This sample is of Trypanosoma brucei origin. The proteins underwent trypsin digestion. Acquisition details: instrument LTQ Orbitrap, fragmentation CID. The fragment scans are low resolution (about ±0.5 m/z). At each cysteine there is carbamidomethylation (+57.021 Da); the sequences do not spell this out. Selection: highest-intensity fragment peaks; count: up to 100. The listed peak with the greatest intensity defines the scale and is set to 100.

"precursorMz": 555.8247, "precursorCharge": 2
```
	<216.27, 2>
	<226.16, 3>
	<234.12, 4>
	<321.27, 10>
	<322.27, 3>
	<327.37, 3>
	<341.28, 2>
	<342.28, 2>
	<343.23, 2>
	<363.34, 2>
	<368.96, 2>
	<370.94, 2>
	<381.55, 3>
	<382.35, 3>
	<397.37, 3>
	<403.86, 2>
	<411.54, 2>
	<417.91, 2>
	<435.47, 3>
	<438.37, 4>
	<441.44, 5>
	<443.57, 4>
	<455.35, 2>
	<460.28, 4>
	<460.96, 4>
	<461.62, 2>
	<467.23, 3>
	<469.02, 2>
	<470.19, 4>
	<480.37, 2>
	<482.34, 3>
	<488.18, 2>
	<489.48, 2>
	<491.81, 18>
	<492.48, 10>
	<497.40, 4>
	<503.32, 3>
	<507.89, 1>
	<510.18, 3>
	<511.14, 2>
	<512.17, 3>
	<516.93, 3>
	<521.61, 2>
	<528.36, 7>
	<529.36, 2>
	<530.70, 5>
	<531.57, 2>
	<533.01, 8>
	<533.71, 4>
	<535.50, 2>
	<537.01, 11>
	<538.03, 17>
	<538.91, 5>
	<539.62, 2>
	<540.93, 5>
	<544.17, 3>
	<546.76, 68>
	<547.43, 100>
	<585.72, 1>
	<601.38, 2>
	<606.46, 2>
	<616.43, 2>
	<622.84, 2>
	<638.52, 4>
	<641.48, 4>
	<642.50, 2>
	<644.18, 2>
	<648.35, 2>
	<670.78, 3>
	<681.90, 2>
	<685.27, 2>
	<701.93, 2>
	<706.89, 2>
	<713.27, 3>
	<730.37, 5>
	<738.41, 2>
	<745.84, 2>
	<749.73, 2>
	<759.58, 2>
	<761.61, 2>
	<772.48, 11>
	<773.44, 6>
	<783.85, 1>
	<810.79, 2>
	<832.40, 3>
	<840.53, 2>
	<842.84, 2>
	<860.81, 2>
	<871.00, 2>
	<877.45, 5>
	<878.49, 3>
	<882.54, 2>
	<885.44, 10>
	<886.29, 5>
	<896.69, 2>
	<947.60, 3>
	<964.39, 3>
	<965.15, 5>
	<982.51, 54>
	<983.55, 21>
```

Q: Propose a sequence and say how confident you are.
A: KPLMLFFSK [secure, 99%]

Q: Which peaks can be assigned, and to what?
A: y(2) 234.12; y(6) 772.48; y(7) 885.44; y(8) 982.51; y(8)++ 491.81; b(2) 226.16; b(4) 470.19; b(6) 730.37; b(7) 877.45; b(6)-NH3 713.27; b(3)-H2O or y(5)++ 321.27; prec-H2O++ 546.76; y(6) isotope 773.44; b(7) isotope 878.49; y(7) isotope 886.29; y(8) isotope 983.55

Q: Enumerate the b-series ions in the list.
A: b2, b4, b6 and b7.

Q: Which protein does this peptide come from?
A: oxoglutarate dehydrogenase (succinyl-transferring) (Tb11.01.1740, Q383T1), residues 847 to 855.